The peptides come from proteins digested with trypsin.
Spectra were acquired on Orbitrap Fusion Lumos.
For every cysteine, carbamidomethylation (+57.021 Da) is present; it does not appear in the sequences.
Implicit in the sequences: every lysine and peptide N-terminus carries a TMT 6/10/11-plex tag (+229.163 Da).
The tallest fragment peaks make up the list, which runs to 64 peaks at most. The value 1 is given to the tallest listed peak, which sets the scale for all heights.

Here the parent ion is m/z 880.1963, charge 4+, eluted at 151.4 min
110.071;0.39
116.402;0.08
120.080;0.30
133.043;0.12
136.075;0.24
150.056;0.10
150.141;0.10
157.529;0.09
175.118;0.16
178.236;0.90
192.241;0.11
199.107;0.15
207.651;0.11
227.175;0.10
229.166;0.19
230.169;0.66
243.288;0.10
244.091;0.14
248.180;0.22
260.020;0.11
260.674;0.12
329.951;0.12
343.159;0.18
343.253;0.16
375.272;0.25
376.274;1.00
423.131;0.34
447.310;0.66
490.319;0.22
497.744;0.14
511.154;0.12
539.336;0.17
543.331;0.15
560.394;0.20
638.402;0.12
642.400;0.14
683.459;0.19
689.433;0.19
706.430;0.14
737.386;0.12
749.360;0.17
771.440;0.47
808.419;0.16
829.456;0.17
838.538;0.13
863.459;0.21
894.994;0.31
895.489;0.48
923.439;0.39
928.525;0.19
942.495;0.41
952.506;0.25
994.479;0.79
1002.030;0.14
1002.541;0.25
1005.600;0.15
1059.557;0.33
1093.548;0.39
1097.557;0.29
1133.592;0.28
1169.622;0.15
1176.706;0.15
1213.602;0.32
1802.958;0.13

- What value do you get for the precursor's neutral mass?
  Mass (neutral) 3516.756 Da, computed as (m/z − 1.00728) × 4.

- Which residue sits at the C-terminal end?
  The residue is lysine (K).

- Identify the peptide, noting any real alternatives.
  LFCSADAVCFDVDSTVIREEGIDELAK
Chance of being right: 99%
Other contenders: n/a

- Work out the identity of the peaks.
  imm. F (120.080), imm. C(cam) (133.043), whole tag (230.169), b1 (343.253), y1 (376.274), int. CFD (423.131), y2 (447.310), b2 (490.319), y3 (560.394), y4 (689.433), b4 (737.386), b5 (808.419), y14^2+ (894.994), y14^2+ isotope (895.489), b6 (923.439), y15^2+ (952.506), b7 (994.479), y17^2+ (1059.557), b8 (1093.548)

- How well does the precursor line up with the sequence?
  From the calculated m/z, 880.1953, an error of +1.1 ppm follows.

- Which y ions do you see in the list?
  y1, y2, y3, y4, y14, y15 and y17.

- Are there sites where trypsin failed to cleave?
  Yes, 1; the enzyme did not cut after R18.